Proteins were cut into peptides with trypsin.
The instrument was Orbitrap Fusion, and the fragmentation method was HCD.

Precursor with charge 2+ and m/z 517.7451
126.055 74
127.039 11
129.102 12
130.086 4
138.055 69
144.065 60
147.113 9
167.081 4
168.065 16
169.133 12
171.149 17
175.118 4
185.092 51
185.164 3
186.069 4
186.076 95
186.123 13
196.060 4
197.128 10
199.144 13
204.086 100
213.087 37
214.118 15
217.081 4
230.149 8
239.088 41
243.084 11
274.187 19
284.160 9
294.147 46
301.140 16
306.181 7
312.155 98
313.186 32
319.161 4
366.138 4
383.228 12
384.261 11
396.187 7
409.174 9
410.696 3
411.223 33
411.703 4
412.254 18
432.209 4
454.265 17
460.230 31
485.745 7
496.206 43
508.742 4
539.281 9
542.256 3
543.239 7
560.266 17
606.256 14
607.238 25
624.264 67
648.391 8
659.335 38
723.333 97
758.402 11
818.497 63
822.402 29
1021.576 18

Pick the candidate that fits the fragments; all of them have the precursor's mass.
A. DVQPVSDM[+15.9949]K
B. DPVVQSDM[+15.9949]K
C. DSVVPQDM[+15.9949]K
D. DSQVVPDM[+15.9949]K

Best fit: B

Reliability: 99%
Marked peaks:
147.11 → y1
294.15 → y2
409.17 → y3
496.21 → y4
624.26 → y5
723.33 → y6
822.40 → y7
411.70 → y7^2
460.23 → y8^2
213.09 → b2
312.16 → b3
411.22 → b4
539.28 → b5
129.10 → y1-H2O
130.09 → y1-NH3
230.15 → y2-CH4SO
432.21 → y4-CH4SO
560.27 → y5-CH4SO
606.26 → y5-H2O
607.24 → y5-NH3
659.34 → y6-CH4SO
758.40 → y7-CH4SO
185.09 → a2
284.16 → a3
383.23 → a4
485.75 → precursor-CH4SO^2
508.74 → precursor-H2O^2
169.13 → int. PV-CO
171.15 → int. VV-CO
197.13 → int. PV
199.14 → int. VV